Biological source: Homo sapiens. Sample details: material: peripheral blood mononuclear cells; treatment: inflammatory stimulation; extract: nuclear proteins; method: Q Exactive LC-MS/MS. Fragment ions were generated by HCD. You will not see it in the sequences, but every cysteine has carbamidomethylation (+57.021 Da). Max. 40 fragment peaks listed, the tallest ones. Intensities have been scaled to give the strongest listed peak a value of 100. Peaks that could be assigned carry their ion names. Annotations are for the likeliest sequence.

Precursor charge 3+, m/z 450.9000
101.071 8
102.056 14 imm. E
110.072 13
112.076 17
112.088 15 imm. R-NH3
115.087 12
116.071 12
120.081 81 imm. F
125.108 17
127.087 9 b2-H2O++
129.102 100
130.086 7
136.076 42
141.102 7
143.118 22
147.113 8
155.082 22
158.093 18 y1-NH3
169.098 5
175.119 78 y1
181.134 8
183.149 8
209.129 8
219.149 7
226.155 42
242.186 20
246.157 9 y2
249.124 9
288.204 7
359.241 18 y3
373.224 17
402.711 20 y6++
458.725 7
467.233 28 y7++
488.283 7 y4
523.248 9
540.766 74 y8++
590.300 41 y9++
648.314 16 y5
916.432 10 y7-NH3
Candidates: {"[Carbamyl]-KVFERCELAR": "fairly confident, 90%"}
Modifications: carbamylation on the N-terminus | Elemental formula: C57H95N19O17S | Precursor mass error: -6.8 ppm | Share of listed intensity explained: 50% | Backbone bonds with an ion: 9 of 9 | From protein: Lysozyme C (LYZ, P61626) | Precursor neutral mass: 1349.678 Da | Order not fixed by the main ion series: none